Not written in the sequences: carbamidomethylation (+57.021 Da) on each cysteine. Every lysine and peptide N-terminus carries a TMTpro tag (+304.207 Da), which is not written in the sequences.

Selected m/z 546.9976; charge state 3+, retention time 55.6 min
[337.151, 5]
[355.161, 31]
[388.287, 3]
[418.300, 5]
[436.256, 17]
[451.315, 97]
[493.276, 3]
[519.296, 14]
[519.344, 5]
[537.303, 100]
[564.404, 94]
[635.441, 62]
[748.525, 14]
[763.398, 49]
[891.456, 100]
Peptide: MTPEQLAIK
Chance of being right: 99%
Other possibilities: none close
Formula: C61[13C]14H129N13[15N]4O20S
Error: +2.3 ppm
Share of listed intensity explained: 81%
Cleavages seen: 6 of 8
Neutral mass: 1637.971 Da
Stretches of unproven order: P3-E4, I8-K9
Assigned peaks: 337.151 internal PEQ-18, 355.161 internal PEQ, 436.256 b1, 519.296 b2-18, 537.303 b2, 564.404 y2, 635.441 y3, 748.525 y4, 763.398 b4, 891.456 b5

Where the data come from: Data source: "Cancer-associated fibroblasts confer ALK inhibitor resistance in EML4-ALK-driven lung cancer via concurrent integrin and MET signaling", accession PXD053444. The sample analysed here came from Homo sapiens. Conditions of this sample: run type: fraction series; extract: whole proteome (no phospho-enrichment); tmt channels: vehicle (DMSO) or ALK inhibitor (AL1), monoculture or coculture with fibroblasts, 4 replicates each; fraction: 18. Cleaved with trypsin. The data come from Q Exactive.